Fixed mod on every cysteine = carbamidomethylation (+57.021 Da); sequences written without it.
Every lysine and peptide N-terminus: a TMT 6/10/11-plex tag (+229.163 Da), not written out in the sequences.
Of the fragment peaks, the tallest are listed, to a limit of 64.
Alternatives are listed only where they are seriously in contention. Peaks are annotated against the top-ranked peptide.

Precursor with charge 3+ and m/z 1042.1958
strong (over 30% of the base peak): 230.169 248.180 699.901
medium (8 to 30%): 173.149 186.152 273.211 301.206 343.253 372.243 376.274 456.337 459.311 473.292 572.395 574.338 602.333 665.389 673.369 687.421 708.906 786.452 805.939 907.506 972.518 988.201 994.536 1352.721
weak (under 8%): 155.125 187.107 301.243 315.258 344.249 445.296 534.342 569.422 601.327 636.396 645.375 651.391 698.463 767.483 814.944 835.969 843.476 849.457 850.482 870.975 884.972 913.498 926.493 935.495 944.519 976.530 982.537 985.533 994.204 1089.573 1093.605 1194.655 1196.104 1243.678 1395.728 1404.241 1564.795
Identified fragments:
ion	m/z
whole tag	230.169
a1	273.211
b1	301.206
a2	344.249
b2	372.243
y1	376.274
a3	445.296
y2-CH4SO	459.311
b3	473.292
y3-CH4SO	572.395
a4	574.338
b4	602.333
y3	636.396
a5	645.375
b9^2	665.389
b5	673.369
y4-CH4SO	687.421
b10-H3PO4^2	699.901
b6	786.452
b12-H3PO4^2	805.939
b7	843.476
b13-H3PO4^2	849.457
y5-CH4SO	850.482
b14-H3PO4^2	884.972
y6-CH4SO	907.506
b15-H3PO4^2	935.495
a8	944.519
b8	972.518
y7-CH4SO	994.536
y8-CH4SO	1093.605
y9-CH4SO	1194.655
b20-H3PO4^2	1196.104
y11-CH4SO	1352.721
y13-CH4SO	1564.795
Hits:
#1 AATEALGEKS[Phospho]PDSATVSGYDIM[Oxidation]K | high, 85%
#2 AATEALGEKSPDS[Phospho]ATVSGYDIM[Oxidation]K | very low, 10%
The doubt is over which residue is modified.
Molecular formula: C123[13C]12H222N28[15N]3O48PS
Theoretical neutral mass: 3123.5655 Da
Mass error: +0.0 ppm
Intensity explained: 71%
Cleavages seen: 11 of 22
Source protein: Myosin phosphatase Rho-interacting protein (MPRIP, Q6WCQ1)
Taxon: Homo sapiens
Neutral mass: 3123.566 Da

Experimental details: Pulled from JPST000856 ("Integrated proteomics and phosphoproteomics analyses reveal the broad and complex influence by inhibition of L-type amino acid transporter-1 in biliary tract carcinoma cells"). The sample derives from Homo sapiens. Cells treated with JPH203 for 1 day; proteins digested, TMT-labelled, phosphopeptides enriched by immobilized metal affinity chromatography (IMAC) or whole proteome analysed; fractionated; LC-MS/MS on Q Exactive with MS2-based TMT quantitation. The protease used was trypsin. Spectrometer: Q Exactive.